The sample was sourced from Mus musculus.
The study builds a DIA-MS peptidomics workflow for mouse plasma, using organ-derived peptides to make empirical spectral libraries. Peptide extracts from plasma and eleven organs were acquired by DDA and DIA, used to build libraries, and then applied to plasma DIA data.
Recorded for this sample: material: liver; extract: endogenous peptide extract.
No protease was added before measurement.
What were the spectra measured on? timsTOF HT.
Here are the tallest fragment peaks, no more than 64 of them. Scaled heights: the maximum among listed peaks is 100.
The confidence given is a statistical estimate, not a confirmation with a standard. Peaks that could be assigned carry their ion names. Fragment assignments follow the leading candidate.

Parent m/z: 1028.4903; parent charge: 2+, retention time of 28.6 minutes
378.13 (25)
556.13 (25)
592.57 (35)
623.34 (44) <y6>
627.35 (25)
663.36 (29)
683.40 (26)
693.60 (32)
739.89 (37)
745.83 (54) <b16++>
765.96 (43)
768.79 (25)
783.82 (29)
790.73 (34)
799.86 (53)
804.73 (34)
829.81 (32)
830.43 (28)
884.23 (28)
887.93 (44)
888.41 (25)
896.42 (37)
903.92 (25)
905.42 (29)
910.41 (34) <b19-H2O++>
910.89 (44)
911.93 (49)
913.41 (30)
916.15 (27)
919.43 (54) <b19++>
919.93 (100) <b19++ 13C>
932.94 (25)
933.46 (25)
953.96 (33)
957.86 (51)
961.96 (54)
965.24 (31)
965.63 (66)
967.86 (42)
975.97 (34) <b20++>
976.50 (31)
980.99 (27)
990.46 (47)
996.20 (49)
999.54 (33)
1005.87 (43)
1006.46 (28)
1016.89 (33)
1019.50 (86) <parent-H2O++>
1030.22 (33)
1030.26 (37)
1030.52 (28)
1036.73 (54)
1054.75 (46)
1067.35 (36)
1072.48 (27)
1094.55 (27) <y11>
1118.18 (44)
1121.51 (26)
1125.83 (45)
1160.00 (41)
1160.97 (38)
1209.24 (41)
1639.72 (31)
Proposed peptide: KAASADSTTEGTPTDGFTVLS
Conf.: 0.90
Other contenders: none in contention
Modified residues: none; Molecular formula: C86H138N22O36; Calculated mass: 2054.9644 Da; Precursor mass error: +0.8 ppm; Bond coverage: 5 of 20; From protein: Core histone macro-H2A.1 (Macroh2a1, Q9QZQ8); Precursor neutral mass: 2054.966 Da; Order not fixed by the main ion series: K1-E10, G11-D15, F17-V19